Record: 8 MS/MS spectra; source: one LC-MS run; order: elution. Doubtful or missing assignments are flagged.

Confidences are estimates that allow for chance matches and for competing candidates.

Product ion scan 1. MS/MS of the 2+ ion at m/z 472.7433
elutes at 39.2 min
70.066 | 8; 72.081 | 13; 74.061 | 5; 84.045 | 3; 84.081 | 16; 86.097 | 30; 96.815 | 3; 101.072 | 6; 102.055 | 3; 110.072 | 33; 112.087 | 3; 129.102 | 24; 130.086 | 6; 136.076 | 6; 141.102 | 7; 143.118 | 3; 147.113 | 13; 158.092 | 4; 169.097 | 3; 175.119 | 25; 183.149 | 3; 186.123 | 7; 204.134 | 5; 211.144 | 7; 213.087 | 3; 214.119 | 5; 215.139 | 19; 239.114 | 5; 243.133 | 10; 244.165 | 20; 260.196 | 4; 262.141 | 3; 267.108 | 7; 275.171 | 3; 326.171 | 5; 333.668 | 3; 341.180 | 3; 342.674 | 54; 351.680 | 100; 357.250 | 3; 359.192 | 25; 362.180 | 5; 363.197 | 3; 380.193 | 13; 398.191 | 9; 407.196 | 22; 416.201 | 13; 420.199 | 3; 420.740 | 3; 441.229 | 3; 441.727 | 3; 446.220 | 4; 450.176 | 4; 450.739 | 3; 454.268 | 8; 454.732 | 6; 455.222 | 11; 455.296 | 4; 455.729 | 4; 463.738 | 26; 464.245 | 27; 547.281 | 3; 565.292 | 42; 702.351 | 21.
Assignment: LEHTTTSR
Confidence: 0.99
Could also be: nothing close
PTMs: none; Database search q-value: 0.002; Observed mass: 943.472 Da; Specificity: one end was not made by the enzyme
Explained peaks:
m/z 351.680: y6++
m/z 342.674: y6-H2O++
m/z 565.292: y5+
m/z 110.072: imm(H)
m/z 86.097: imm(L/I)
m/z 464.245: y4+
m/z 463.738: prec-H2O++
m/z 175.119: y1+
m/z 407.196: y7-H2O++
m/z 702.351: y6+
m/z 215.139: a2+
m/z 380.193: b3+
m/z 416.201: y7++
m/z 243.133: b2+
m/z 267.108: internal EH
m/z 239.114: internal HT
m/z 74.061: imm(T)
m/z 362.180: b3-H2O+
m/z 158.092: y1-NH3+
m/z 84.045: imm(E-H2O)
m/z 112.087: imm(R-NH3)
m/z 547.281: y5-H2O+
m/z 102.055: imm(E)
m/z 363.197: y3+

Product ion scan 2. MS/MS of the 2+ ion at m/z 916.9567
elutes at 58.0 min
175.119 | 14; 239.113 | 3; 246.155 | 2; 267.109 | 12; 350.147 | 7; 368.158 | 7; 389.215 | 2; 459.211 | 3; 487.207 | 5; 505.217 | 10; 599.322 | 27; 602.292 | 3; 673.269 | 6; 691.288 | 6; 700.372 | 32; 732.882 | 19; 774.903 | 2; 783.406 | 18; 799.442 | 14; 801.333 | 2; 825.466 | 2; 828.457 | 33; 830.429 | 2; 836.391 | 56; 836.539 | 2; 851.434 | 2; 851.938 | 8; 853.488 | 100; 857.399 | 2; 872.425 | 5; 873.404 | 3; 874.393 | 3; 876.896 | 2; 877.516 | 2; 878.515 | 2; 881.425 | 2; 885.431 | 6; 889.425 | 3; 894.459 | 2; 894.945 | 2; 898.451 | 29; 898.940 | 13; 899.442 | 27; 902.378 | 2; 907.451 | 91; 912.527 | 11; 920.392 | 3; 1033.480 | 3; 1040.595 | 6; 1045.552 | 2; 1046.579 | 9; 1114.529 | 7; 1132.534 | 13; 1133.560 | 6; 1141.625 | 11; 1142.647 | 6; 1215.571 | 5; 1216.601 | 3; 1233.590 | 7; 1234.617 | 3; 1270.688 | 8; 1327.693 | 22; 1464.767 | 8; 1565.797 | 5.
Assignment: EHTHGETQLVTPQQAR as its M+1 isotope
Confidence: 0.99
Could also be: nothing close
PTMs: none; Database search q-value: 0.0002; Observed mass: 1831.899 Da (M+1 peak)
Explained peaks:
m/z 907.451: prec-H2O++
m/z 700.372: y6+
m/z 599.322: y5+
m/z 1327.693: y12+
m/z 732.882: y13++
m/z 783.406: y14++
m/z 175.119: y1+
m/z 799.442: y7+
m/z 1132.534: b10+
m/z 267.109: b2+
m/z 912.527: y8+
m/z 1141.625: y10+
m/z 505.217: b4+
m/z 1464.767: y13+
m/z 851.938: y15++
m/z 1270.688: y11+
m/z 1114.529: b10-H2O+
m/z 350.147: b3-H2O+
m/z 368.158: b3+
m/z 1233.590: b11+
m/z 673.269: b6-H2O+
m/z 691.288: b6+
m/z 1040.595: y9+
m/z 1565.797: y14+
m/z 1215.571: b11-H2O+
m/z 487.207: b4-H2O+
m/z 1033.480: b9+
m/z 239.113: a2+
m/z 920.392: b8+
m/z 774.903: y14-NH3++
m/z 246.155: y2+
m/z 902.378: b8-H2O+

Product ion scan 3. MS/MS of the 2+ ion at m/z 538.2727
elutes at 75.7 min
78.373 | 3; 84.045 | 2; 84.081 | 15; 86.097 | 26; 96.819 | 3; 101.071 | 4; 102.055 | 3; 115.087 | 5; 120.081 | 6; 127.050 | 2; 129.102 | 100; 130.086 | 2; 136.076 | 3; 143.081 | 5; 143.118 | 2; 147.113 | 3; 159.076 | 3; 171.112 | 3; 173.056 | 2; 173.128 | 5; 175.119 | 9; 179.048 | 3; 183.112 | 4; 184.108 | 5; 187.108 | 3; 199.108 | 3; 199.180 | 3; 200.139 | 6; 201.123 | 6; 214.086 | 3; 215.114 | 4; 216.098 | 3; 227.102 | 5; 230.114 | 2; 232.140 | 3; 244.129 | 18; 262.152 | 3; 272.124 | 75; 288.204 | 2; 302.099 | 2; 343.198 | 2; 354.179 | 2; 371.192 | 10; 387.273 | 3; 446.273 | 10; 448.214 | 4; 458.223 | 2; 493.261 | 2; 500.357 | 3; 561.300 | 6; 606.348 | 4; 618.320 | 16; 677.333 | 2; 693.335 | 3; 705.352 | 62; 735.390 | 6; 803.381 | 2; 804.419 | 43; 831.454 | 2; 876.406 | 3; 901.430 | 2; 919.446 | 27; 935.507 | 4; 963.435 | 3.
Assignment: (+57.02)-VDVSGDTIGR
Confidence: 0.85
Could also be: nothing close
PTMs: carbamidomethylation on the N-terminus; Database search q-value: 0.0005; Observed mass: 1074.531 Da
Explained peaks:
m/z 129.102: a1+
m/z 272.124: b2+
m/z 705.352: y7+
m/z 804.419: y8+
m/z 919.446: y9+
m/z 86.097: imm(L/I)
m/z 244.129: a2+
m/z 618.320: y6+
m/z 446.273: y4+
m/z 371.192: b3+
m/z 175.119: y1+
m/z 561.300: y5+
m/z 215.114: y2-NH3+
m/z 232.140: y2+
m/z 187.108: internal VS
m/z 171.112: internal IG
m/z 143.118: internal IG-CO
m/z 901.430: b9+
m/z 173.056: internal GD
m/z 458.223: b4+
m/z 343.198: a3+

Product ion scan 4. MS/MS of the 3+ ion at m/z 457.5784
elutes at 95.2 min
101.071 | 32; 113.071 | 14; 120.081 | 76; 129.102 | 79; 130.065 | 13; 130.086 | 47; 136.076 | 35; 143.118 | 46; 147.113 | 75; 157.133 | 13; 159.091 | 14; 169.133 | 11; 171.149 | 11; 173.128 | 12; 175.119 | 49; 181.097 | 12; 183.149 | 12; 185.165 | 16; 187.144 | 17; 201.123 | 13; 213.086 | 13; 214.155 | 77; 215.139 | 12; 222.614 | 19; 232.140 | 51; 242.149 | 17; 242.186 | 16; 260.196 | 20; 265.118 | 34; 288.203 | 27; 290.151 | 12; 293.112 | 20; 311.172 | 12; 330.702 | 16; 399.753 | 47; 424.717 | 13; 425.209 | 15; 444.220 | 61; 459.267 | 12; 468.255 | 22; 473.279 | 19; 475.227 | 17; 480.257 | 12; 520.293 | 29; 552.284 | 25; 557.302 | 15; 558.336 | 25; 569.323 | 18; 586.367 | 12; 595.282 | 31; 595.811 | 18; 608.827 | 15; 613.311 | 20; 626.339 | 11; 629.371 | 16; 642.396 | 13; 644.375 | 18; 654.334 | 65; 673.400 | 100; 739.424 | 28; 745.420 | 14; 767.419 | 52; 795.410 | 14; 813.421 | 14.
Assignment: GADRVNVTLPDGR as its M+1 isotope
Confidence: 0.75
Could also be: nothing close
Observed mass: 1369.713 Da (M+1 peak)
Explained peaks:
m/z 444.220: y4+
m/z 232.140: y2+
m/z 175.119: y1+
m/z 101.071: a2+
m/z 613.311: b6+
m/z 222.614: y4++
m/z 557.302: y5+
m/z 795.410: b8-H2O+
m/z 813.421: b8+

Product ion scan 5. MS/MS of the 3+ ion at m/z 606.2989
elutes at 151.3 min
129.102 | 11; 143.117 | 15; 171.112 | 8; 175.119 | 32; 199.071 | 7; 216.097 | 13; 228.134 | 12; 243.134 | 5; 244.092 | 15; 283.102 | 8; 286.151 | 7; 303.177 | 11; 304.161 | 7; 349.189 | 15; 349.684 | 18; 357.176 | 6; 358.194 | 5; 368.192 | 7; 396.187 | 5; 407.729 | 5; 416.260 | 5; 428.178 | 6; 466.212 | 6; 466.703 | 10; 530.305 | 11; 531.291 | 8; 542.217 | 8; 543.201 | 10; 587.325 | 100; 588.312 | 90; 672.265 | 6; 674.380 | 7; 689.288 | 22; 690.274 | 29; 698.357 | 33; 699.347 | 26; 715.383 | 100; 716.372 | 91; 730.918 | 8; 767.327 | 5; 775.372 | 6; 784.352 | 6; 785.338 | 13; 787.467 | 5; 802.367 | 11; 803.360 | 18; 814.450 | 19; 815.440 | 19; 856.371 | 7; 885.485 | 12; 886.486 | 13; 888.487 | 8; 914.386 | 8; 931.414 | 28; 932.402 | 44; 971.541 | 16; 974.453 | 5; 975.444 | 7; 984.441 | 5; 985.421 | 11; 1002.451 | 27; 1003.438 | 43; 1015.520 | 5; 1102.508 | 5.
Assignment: FPSQNDLEAVQGN(+0.98)IQR
Confidence: 0.55
Could also be: FPSQNDLEAVQ(+0.98)GNIQR, 0.20; FPSQN(+0.98)DLEAVQGNIQR, 0.10
The doubt is over which residue is modified.
Observed mass: 1815.875 Da
Explained peaks, taking the likeliest candidate:
m/z 716.372: y6+
m/z 588.312: y5+
m/z 175.119: y1+
m/z 931.414: b8+
m/z 1002.451: b9+
m/z 699.347: y6-NH3+
m/z 689.288: b6+
m/z 815.440: y7+
m/z 785.338: b7-NH3+
m/z 886.486: y8+
m/z 985.421: b9-NH3+
m/z 303.177: y2+
m/z 802.367: b7+
m/z 531.291: y4+
m/z 542.217: internal PSQND
m/z 914.386: b8-NH3+
m/z 286.151: y2-NH3+
m/z 304.161: a3+
m/z 672.265: b6-NH3+
m/z 784.352: b7-H2O+
m/z 357.176: internal N(+0.98)IQ
m/z 984.441: b9-H2O+
m/z 416.260: y3+
m/z 1015.520: y9+
m/z 974.453: a9+

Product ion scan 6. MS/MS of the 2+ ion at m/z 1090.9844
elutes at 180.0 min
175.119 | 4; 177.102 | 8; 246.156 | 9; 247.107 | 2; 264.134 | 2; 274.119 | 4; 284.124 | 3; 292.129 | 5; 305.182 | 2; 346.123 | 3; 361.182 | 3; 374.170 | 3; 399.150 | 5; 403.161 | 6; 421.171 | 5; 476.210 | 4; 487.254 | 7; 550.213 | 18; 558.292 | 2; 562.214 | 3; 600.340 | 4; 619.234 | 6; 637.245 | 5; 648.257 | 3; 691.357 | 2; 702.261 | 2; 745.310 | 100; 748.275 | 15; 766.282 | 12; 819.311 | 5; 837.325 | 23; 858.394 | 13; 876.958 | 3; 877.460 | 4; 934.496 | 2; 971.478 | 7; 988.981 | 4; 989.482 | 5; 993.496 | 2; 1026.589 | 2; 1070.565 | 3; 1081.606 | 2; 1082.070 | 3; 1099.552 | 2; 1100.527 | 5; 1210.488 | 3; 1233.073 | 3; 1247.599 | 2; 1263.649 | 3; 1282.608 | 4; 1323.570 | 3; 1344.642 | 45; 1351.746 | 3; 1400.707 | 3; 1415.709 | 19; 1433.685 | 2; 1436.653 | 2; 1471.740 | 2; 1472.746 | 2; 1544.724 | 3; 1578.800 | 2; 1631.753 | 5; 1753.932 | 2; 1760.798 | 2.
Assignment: (+57.02)-FSEESEAPFELIPGDDDAR
Confidence: 0.70
Could also be: nothing close
Observed mass: 2179.954 Da
Explained peaks:
m/z 745.310: y7+
m/z 1344.642: y12+
m/z 837.325: b7+
m/z 550.213: b4+
m/z 748.275: b6-H2O+
m/z 858.394: y8+
m/z 766.282: b6+
m/z 246.156: y2+
m/z 177.102: a1+
m/z 971.478: y9+
m/z 487.254: internal PFEL
m/z 403.161: b3-H2O+
m/z 619.234: b5-H2O+
m/z 637.245: b5+
m/z 1100.527: y10+
m/z 1631.753: y15+
m/z 292.129: b2+
m/z 421.171: b3+
m/z 819.311: b7-H2O+
m/z 476.210: y4+
m/z 600.340: internal PFELI
m/z 274.119: b2-H2O+
m/z 175.119: y1+
m/z 361.182: y3+
m/z 1544.724: y14+
m/z 648.257: y6+
m/z 346.123: internal SEE
m/z 1210.488: b10+
m/z 374.170: internal PFE
m/z 1323.570: b11+
m/z 264.134: a2+
m/z 1436.653: b12+
m/z 1760.798: y16+
m/z 1247.599: y11+

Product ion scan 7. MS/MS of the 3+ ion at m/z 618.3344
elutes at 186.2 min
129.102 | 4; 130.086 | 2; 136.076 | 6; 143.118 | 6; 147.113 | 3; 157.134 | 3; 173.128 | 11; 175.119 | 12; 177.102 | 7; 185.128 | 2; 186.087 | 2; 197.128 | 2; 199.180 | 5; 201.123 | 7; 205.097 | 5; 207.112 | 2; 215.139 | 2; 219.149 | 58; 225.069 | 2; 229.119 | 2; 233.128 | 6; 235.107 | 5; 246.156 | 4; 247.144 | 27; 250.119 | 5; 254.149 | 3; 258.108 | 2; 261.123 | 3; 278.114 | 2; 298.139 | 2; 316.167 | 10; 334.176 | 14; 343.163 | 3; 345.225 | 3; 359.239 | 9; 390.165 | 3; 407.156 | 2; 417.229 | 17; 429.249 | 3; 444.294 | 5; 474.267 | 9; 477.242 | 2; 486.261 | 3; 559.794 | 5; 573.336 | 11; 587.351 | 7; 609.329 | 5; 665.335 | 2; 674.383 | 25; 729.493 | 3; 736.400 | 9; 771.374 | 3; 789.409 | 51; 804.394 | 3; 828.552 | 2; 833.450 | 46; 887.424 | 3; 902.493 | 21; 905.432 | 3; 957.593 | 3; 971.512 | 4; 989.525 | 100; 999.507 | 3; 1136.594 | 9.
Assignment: GFEQATGITIPYEVVAR as its M+2 isotope
Confidence: 0.90
Could also be: nothing close
PTMs: none; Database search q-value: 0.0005; Observed mass: 1851.981 Da (M+2 peak)
Explained peaks:
m/z 833.450: y7+
m/z 417.229: y7++
m/z 175.119: y1+
m/z 573.336: y5+
m/z 736.400: y6+
m/z 177.102: a2+
m/z 136.076: imm(Y)
m/z 444.294: y4+
m/z 205.097: b2+
m/z 246.156: y2+
m/z 887.424: b9-H2O+
m/z 345.225: y3+
m/z 804.394: b8+
m/z 905.432: b9+
m/z 390.165: internal PYE

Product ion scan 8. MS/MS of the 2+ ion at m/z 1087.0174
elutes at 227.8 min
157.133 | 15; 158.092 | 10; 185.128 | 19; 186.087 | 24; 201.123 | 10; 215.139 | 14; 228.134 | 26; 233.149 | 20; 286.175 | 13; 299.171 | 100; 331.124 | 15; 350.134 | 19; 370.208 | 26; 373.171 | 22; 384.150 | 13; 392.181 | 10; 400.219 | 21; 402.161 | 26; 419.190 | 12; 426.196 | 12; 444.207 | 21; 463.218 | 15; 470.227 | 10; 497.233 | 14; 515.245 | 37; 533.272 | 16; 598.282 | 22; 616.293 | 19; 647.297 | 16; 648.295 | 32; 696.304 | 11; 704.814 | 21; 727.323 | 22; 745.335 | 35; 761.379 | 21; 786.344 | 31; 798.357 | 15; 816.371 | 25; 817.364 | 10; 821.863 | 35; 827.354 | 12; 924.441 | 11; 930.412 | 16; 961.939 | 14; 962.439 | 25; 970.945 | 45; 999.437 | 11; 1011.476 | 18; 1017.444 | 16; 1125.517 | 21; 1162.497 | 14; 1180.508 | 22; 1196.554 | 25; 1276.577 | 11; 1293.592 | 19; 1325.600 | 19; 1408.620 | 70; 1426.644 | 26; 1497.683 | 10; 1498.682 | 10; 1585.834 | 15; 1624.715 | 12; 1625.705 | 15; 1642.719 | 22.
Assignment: LSGDAATEANSYIDYAINALT
Confidence: 0.99
Could also be: nothing close
PTMs: none; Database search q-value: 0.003; Observed mass: 2172.020 Da; Specificity: one end was not made by the enzyme
Explained peaks:
m/z 299.171: internal AIN
m/z 1408.620: b14+
m/z 515.245: b6+
m/z 745.335: b8+
m/z 370.208: internal AINA
m/z 402.161: internal EANS
m/z 228.134: internal IN
m/z 816.371: b9+
m/z 186.087: internal AN
m/z 598.282: b7-H2O+
m/z 1180.508: b12+
m/z 727.323: b8-H2O+
m/z 1642.719: b16+
m/z 373.171: b4+
m/z 444.207: b5+
m/z 400.219: y4-H2O+
m/z 233.149: y2+
m/z 185.128: internal AI
m/z 350.134: internal DYA
m/z 1293.592: b13+
m/z 616.293: b7+
m/z 1017.444: b11+
m/z 930.412: b10+
m/z 1625.705: b16-NH3+
m/z 798.357: b9-H2O+
m/z 331.124: internal SGDA
m/z 463.218: internal IDYA
m/z 157.133: internal AI-CO
m/z 215.139: y2-H2O+
m/z 497.233: b6-H2O+
m/z 1162.497: b12-H2O+
m/z 286.175: y3-H2O+
m/z 1624.715: b16-H2O+
m/z 426.196: b5-H2O+
m/z 999.437: b11-H2O+
m/z 1276.577: b13-NH3+
m/z 158.092: internal AN-CO
m/z 201.123: b2+
m/z 392.181: internal YID

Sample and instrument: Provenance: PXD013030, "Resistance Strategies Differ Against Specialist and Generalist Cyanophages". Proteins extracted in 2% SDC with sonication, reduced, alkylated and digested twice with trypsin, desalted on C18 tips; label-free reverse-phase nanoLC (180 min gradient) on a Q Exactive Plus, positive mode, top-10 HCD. Protease: trypsin. MS2 fragmentation method: HCD.